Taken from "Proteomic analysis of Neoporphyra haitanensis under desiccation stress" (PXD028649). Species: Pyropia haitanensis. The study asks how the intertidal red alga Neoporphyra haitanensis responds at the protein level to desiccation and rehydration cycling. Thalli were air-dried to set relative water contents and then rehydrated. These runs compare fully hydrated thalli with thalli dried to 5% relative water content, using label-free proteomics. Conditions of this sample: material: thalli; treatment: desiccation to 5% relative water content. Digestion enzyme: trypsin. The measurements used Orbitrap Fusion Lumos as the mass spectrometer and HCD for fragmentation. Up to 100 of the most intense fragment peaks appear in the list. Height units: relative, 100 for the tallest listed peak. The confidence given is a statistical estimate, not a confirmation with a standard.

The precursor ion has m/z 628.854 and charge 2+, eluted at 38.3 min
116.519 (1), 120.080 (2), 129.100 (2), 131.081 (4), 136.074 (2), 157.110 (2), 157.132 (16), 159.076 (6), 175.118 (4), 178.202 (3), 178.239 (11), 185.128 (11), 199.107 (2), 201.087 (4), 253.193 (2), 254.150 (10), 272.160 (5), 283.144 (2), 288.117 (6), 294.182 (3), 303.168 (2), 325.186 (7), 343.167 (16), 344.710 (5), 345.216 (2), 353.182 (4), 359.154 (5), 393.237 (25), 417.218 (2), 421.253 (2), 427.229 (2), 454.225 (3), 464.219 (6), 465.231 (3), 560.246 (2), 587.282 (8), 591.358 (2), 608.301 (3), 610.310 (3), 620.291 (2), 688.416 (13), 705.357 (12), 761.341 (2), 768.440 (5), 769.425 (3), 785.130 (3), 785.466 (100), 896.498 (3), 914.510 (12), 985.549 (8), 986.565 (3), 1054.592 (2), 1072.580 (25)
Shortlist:
1) ALSAEPPAVVFR, 0.99
Formula: C58H93N15O16 | Protein: Uncharacterized protein (I4F81_003543, A0ACC3BSS7) | Measured neutral mass: 1255.693 Da | Residues the ladder does not order: A1-L2, A8-V9, V10-F11
Ions assigned:
ion	m/z
y7	785.466
y7^2	393.237
y10	1072.580
a2	157.132
y6	688.416
y8	914.510
b2	185.128
b3-18	254.150
y9	985.549
b4-18	325.186
int(SAE)	288.117
int(SA)	159.076
b3	272.160
y7-17	768.440
y6^2	344.710
int(AE)	201.087
int(SA-28)	131.081
y1	175.118
b5-18	454.225
y8-18	896.498
y3	421.253
y5	591.358
imm. F	120.080